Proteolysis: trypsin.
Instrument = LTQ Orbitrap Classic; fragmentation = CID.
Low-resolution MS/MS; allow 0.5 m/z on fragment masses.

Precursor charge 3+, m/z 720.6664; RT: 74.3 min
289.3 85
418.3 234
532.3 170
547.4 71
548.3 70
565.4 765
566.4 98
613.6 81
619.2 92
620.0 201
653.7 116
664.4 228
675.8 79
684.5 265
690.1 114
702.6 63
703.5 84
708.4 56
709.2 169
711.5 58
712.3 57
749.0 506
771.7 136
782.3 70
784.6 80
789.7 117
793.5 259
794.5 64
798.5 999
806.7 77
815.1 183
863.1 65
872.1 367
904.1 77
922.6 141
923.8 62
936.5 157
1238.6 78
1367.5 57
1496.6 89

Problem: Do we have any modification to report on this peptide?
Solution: Nope.

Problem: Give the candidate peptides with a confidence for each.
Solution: LAEFASYNDNLEEVFENR [confident, 99%]

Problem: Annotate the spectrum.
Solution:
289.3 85 y2
418.3 234 y3
532.3 170 b5
547.4 71 y4-H2O
548.3 70 n/a
565.4 765 y4
566.4 98 y4 13C
613.6 81 n/a
619.2 92 b6
620.0 201 b11++
653.7 116 n/a
664.4 228 y5
675.8 79 n/a
684.5 265 b12++
690.1 114 y11++
702.6 63 n/a
703.5 84 n/a
708.4 56 n/a
709.2 169 n/a
711.5 58 n/a
712.3 57 n/a
749.0 506 b13++
771.7 136 y12++
782.3 70 b7
784.6 80 n/a
789.7 117 b14-H2O++
793.5 259 y6
794.5 64 y6 13C
798.5 999 b14++
806.7 77 n/a
815.1 183 y13++
863.1 65 b15-H2O++
872.1 367 b15++
904.1 77 n/a
922.6 141 y7
923.8 62 y7 13C
936.5 157 b16++
1238.6 78 b11
1367.5 57 b12
1496.6 89 b13